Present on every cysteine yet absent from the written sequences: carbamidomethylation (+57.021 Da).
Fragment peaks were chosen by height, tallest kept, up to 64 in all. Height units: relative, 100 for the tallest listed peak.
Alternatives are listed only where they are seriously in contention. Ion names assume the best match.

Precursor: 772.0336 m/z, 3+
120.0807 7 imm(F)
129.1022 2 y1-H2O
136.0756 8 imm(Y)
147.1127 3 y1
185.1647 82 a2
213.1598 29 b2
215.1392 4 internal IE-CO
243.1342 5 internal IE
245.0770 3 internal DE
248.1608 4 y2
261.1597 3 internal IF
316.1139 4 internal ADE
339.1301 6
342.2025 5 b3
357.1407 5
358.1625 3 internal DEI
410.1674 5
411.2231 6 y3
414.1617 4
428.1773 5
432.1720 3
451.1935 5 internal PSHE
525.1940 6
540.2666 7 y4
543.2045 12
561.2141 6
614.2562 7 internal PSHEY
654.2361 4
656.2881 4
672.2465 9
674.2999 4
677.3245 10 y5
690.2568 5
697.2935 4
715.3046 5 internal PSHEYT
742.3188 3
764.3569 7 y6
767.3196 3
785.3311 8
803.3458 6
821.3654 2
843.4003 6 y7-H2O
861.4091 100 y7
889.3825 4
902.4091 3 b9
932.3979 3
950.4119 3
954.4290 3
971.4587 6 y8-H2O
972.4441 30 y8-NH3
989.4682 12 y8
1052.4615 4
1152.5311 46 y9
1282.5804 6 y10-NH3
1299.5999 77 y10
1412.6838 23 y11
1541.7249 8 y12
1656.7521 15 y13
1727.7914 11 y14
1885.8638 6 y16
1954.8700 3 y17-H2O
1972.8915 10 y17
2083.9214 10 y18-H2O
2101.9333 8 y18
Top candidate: VIESGTADEIFYQPSHEYTK, probability 99%
Molecular formula: C104H152N24O36
Precursor mass error: -0.5 ppm
Matched intensity: 83%
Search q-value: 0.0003
Precursor neutral mass: 2313.079 Da
Order not shown by the fragments: V1-I2, G5-T6

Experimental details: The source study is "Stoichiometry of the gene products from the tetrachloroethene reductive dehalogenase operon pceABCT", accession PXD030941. Proteins were cut into peptides with trypsin. The instrument was Orbitrap Exploris 480.